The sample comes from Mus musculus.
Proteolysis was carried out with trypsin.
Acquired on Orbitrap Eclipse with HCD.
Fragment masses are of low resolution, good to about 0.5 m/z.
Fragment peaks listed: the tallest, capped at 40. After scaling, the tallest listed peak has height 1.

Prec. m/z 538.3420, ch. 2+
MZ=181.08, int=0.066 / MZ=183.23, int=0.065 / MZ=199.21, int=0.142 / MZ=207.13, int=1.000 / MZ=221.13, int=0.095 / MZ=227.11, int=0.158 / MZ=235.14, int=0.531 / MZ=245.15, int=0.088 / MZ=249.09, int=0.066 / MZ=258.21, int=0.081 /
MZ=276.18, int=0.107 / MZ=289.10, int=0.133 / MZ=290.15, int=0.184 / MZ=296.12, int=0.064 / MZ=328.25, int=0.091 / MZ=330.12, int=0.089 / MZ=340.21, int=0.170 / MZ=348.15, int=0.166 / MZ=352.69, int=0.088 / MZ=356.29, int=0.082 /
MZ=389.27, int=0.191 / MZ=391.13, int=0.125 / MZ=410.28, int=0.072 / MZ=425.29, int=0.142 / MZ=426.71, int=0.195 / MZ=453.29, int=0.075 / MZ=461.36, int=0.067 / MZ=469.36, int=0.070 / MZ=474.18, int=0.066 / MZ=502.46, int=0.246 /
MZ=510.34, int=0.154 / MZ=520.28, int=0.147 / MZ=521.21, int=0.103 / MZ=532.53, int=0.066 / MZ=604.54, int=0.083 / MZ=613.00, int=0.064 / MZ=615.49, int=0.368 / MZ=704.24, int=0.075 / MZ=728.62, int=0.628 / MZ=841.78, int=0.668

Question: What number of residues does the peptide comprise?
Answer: The peptide is 10 residues long.

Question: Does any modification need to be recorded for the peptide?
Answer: No, there is none to report.

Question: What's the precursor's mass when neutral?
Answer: The expression (m/z − 1.00728) × 2 evaluates to 1074.669 Da.

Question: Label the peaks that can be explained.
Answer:
290.15 → y3
389.27 → y4
502.46 → y5
615.49 → y6
728.62 → y7
348.15 → b3
461.36 → b4
183.23 → b2-H2O
330.12 → b3-H2O

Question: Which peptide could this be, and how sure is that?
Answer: VTFLIIVALS - almost certain, 98%

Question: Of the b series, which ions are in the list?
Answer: b3 and b4.

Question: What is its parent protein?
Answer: Tyrosine-protein phosphatase non-receptor type substrate 1 (Sirpb1c, E9PZC9), residues 382 to 391.

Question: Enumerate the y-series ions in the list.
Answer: y3, y4, y5, y6 and y7.

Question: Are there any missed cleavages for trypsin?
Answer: Zero missed sites.